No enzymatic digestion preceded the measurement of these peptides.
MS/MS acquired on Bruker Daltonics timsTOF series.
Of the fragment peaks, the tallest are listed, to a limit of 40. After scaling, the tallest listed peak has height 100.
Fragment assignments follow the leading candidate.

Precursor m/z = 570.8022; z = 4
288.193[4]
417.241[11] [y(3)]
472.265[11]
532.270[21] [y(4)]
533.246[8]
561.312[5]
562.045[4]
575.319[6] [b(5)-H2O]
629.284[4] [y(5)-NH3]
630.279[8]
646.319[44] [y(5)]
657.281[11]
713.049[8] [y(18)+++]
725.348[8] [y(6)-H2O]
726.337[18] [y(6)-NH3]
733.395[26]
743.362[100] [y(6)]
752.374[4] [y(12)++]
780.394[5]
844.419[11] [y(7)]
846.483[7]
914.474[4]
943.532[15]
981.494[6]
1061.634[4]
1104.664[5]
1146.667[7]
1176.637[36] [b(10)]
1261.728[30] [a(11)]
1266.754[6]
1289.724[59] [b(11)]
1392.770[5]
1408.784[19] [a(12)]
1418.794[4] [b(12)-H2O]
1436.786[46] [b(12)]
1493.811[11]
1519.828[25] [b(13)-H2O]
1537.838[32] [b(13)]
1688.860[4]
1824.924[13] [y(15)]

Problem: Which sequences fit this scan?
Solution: [Acetyl]-TAIKHALQRDIFTPNDERL [confident]